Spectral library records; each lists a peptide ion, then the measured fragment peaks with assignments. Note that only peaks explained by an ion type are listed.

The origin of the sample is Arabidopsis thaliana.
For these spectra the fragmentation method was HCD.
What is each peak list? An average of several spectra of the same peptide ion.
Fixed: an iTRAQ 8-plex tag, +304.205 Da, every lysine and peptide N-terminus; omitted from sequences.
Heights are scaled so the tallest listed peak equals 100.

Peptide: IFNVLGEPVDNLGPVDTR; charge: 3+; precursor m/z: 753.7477
	276.166, Intensität 100.0 <y2>
	679.404, Intensität 58.3 <b3>
	418.293, Intensität 49.7 <b1>
	169.133, Intensität 40.4 <internal-PV-CO>
	312.155, Intensität 23.1 <internal-PVD>
	778.473, Intensität 20.6 <b4>
	644.336, Intensität 20.0 <y6>
	175.119, Intensität 17.6 <y1>
	565.361, Intensität 16.5 <b2>
	197.128, Intensität 12.1 <internal-PV>
	262.118, Intensität 9.1 <internal-FN>
	305.210, Intensität 8.9 <tag ion>
	871.463, Intensität 8.3 <y8>
	390.299, Intensität 8.0 <a1>
	750.479, Intensität 7.9 <a4>
	426.198, Intensität 7.1 <internal-PVDN>
	587.314, Intensität 7.0 <y5>
	158.092, Intensität 6.6 <y1-NH3>
	259.140, Intensität 6.5 <y2-NH3>
	155.081, Intensität 6.2 <internal-GP>
	127.086, Intensität 6.0 <internal-GP-CO>
	102.055, Intensität 5.9 <immonium E>
	230.077, Intensität 5.1 <internal-DN>
	891.557, Intensität 4.8 <b5>
	757.420, Intensität 4.7 <y7>
	651.409, Intensität 4.6 <a3>
	187.071, Intensität 4.5 <internal-GE>
	369.177, Intensität 4.0 <internal-GPVD>
	391.192, Intensität 4.0 <y3>
	537.367, Intensität 4.0 <a2>
	258.156, Intensität 3.9 <y2-H2O>
	627.309, Intensität 3.6 <y6-NH3>
	374.166, Intensität 3.6 <y3-NH3>
	171.113, Intensität 3.2 <internal-LG>
	254.150, Intensität 2.3 <internal-GPV>
	284.124, Intensität 2.3 <internal-GEP>
	217.083, Intensität 2.0 <internal-DT>
Confidence: secure